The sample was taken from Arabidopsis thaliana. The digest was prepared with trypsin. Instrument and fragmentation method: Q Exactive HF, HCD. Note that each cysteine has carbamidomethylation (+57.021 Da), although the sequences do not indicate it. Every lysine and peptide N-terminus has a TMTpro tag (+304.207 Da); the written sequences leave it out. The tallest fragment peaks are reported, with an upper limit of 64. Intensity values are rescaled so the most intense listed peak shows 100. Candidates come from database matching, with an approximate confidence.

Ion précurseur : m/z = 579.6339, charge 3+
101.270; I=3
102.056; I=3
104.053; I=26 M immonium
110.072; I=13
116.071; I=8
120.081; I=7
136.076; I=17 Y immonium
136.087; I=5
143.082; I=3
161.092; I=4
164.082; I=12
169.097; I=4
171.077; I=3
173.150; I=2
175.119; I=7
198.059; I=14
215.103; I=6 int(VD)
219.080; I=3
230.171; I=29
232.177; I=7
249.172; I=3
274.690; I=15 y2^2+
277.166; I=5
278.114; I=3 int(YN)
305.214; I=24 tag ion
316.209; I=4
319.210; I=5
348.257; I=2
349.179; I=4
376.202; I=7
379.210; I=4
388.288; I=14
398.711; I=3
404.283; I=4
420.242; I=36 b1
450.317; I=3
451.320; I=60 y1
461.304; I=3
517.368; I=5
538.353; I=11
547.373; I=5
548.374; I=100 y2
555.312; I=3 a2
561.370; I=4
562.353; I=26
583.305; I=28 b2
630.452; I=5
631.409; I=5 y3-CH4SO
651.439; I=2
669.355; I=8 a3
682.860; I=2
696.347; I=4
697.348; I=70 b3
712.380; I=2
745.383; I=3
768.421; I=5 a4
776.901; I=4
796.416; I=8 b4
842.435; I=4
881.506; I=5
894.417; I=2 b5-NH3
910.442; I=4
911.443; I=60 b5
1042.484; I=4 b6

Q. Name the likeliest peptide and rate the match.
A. DYNVDMM(+15.99)PK (prob. 95%)

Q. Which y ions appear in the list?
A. y1 and y2.

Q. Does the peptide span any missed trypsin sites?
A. No missed sites.

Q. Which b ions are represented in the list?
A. b1, b2, b3, b4, b5 and b6.

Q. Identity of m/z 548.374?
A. Ion: y2. m/z: 548.374. Corresponds to the last 2 residues (PK), charge 1+.